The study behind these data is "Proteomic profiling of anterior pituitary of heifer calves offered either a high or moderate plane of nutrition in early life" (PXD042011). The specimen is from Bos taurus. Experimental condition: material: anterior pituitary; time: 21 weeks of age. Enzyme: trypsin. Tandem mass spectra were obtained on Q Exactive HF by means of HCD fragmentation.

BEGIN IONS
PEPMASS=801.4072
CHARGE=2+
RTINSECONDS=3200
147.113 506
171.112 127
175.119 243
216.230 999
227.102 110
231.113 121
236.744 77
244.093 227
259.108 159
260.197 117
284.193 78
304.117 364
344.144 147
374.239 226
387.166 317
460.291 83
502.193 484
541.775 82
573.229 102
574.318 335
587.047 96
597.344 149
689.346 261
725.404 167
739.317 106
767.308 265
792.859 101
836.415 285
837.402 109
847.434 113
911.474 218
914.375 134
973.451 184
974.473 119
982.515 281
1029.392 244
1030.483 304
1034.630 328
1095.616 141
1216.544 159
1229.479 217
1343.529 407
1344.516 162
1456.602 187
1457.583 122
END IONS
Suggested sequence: VDEYLAWQHTALR (highly likely, 90%)
Mods: none; Precursor mass error: +0.0 ppm; From protein: Glutathione S-transferase theta-1 (GSTT1, Q2NL00); Protein's organism: Bos taurus
Annotation: y(1) (175.119); b(3) (344.144); y(4) (460.291); y(5) (597.344); y(6) (725.404); y(7) (911.474); y(8) (982.515); y(9) (1095.616)